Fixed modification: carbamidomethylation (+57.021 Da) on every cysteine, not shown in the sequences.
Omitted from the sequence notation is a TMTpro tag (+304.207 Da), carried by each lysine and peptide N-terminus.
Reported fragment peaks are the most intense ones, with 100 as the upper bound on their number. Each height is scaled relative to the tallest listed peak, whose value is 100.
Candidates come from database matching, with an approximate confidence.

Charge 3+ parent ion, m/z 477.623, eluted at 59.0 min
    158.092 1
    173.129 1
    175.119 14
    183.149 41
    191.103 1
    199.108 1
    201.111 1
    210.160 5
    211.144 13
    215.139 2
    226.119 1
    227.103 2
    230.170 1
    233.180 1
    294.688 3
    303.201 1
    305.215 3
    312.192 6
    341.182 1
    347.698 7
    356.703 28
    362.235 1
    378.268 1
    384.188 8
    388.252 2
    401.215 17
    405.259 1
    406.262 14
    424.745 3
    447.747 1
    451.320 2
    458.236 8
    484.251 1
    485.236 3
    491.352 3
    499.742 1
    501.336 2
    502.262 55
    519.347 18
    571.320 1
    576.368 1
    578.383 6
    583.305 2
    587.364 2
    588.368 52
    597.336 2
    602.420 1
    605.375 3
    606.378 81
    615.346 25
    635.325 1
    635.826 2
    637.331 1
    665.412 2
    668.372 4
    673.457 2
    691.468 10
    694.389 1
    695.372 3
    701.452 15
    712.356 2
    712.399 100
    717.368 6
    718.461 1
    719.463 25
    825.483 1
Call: TLSIPITPER
Probability correct: 0.99
Elemental formula: C58[13C]7H112N14[15N]2O19
Theoretical neutral mass: 1429.8465 Da
Precursor neutral mass: 1429.847 Da
Cleavage: one end was not made by the enzyme
Residues whose order the peaks leave open: P8-E9
Peak annotations:
175.119,y1
401.215,y3
201.111,y3^2+
502.262,y4
615.346,y5
712.399,y6
356.703,y6^2+
825.483,y7
406.262,b1
519.347,b2
606.378,b3
719.463,b4
158.092,y1-NH3
384.188,y3-NH3
484.251,y4-H2O
485.236,y4-NH3
597.336,y5-H2O
694.389,y6-H2O
695.372,y6-NH3
347.698,y6-H2O^2+
501.336,b2-H2O
588.368,b3-H2O
701.452,b4-H2O
378.268,a1
491.352,a2
578.383,a3
691.468,a4
183.149,internal IP-CO
199.108,internal TP
211.144,internal IP
215.139,internal IT
227.103,internal PE
312.192,internal PIT
305.215,tag ion

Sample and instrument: This sample is of Mus musculus origin. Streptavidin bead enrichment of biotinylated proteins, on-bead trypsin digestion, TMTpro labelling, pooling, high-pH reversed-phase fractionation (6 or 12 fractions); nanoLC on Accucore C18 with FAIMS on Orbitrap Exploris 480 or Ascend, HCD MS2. Sample conditions: extract: streptavidin-enriched biotinylated proteins; fraction: fraction 7. Proteolysis: trypsin. Note that fragmentation was by HCD.